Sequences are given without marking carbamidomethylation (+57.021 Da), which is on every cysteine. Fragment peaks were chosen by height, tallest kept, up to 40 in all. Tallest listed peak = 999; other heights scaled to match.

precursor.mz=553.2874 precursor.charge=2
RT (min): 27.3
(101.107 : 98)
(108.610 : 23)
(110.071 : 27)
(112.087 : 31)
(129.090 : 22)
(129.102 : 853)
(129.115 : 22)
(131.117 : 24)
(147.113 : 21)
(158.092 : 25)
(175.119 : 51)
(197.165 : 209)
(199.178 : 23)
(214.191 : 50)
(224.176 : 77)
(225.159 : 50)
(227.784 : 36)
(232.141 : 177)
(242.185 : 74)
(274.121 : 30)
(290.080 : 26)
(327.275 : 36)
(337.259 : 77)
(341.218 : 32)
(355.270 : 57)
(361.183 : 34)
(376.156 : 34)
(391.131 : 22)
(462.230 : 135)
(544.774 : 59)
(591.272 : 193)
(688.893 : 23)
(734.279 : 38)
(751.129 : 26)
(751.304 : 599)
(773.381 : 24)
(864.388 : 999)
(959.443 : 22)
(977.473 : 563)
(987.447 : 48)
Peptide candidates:
1. KLLCETEGR (confidence 0.99)
Elemental formula: C45H80N14O16S
Monoisotopic mass: 1104.5597 Da
Mass error: +0.5 ppm
Explained intensity: 72%
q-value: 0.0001
From protein: Myosin-binding protein C, cardiac-type (Mybpc3, O70468)
Precursor neutral mass: 1104.560 Da
Fragment annotation:
864.388	y7
751.304	y6
977.473	y8
591.272	y5
232.141	y2
462.230	y4
101.107	a1
337.259	b3-H2O
224.176	b2-H2O
242.185	b2
544.774	precursor-NH3++
355.270	b3
175.119	y1
214.191	a2
225.159	b2-NH3
734.279	y6-NH3
327.275	a3
376.156	y6++
361.183	y3
112.087	imm. R-NH3
274.121	int LC
290.080	int CE
158.092	y1-NH3
129.115	imm. R
391.131	int CET

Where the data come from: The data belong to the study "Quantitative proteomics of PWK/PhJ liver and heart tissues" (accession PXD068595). The origin of the sample is Mus musculus. Sample details: strain: PWK/PhJ; material: heart. Peptides were produced with trypsin as the protease. Which instrument and fragmentation? Orbitrap Exploris 480 and HCD.